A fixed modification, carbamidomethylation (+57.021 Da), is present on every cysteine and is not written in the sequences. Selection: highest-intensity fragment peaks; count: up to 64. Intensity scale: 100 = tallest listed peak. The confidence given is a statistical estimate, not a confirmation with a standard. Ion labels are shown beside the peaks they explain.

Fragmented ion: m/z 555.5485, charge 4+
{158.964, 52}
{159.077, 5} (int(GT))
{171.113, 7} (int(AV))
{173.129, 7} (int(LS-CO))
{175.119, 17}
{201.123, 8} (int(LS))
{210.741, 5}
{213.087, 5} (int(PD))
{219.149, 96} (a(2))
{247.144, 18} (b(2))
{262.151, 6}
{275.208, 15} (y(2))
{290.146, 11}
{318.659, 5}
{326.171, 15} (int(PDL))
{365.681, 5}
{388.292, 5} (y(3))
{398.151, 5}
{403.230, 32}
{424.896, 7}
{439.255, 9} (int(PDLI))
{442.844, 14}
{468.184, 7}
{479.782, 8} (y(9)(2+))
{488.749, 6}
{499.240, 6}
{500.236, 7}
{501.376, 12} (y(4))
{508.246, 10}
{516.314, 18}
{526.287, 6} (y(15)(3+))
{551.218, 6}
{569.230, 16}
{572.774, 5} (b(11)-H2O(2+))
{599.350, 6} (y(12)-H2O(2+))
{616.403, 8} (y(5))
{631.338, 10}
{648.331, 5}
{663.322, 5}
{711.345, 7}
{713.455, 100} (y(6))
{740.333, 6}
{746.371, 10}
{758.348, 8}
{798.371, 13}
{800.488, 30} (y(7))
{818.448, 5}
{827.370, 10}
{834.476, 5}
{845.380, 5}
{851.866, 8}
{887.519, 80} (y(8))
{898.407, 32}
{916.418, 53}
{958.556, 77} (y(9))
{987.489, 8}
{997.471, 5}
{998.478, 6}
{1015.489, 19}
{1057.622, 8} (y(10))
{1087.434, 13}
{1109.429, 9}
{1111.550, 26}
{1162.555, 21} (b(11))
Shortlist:
#1 FVGTTHM(+15.99)TLSAVASSPDLIKK	0.99
Chemical formula: C98H163N25O31S; Theoretical neutral mass: 2218.1668 Da; Precursor error: -0.8 ppm; Matched intensity: 52%; Bonds covered: 11 of 20; From protein: Putative radical SAM domain protein (NVIE_007950, A0A060HI89); Precursor neutral mass: 2218.165 Da; Order not shown by the fragments: F1-V2, G3-H6, M7-A11

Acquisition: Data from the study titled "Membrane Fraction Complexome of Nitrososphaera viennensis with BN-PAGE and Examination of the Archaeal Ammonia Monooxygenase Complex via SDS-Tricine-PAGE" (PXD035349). Sample origin: Nitrososphaera viennensis EN76. The sample: strain: EN76; material: membrane fraction; medium: freshwater medium with ammonium chloride and pyruvate; setting: continuous bioreactor culture; extract: n-dodecyl-beta-D-maltoside solubilised membrane proteins, gel bands. The peptides come from proteins digested with trypsin. The data come from Q Exactive HF. Note that fragments of known charge are reported as if singly charged.